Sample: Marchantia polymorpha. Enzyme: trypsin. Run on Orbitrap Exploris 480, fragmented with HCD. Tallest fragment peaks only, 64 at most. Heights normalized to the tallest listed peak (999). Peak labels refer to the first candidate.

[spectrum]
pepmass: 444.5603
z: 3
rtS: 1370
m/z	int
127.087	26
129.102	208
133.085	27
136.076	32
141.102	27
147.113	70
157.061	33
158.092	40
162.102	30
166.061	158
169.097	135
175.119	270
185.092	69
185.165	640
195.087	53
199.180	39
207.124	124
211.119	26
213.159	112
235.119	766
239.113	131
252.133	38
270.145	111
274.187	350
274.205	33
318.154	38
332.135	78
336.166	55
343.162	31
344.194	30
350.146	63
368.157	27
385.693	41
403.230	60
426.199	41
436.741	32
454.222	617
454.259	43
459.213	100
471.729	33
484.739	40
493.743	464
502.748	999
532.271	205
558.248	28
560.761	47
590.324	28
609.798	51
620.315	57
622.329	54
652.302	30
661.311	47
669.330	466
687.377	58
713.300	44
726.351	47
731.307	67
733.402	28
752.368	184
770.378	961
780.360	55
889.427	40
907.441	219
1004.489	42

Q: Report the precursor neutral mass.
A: It comes to 1330.659 Da, via (m/z − 1.00728) × 3.

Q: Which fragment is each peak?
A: y(1) +R at 175.119 | y(2) +V at 274.187 | y(3) +E at 403.230 | y(4) +E at 532.271 | y(5) +H at 669.330 | y(6) +T at 770.378 | y(6)(2+) at 385.693 | y(7) +H at 907.441 | y(7)(2+) at 454.222 | y(8) +P at 1004.489 | y(8)(2+) at 502.748 | y(10)(2+) +VD at 609.798 | b(2) +IV at 213.159 | y(1)-17 at 158.092 | y(5)-17 at 652.302 | y(6)-18 at 752.368 | y(7)-18 at 889.427 | y(8)-18(2+) at 493.743 | a(2) at 185.165 | int(PH-28) at 207.124 | int(HT-28) at 211.119 | int(PH) at 235.119 | int(HT) at 239.113 | int(PHT-18) at 318.154 | int(PHT) at 336.166 | int(DPH) at 350.146 | int(THE) at 368.157 | int(PHTHEE) at 731.307

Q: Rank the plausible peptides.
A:
1) IVDPHTHEEVR 99%

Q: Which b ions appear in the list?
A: b2.

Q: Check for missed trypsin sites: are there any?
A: None.

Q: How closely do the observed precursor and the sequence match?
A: Calculation gives m/z 444.5616, hence an error of -2.9 ppm.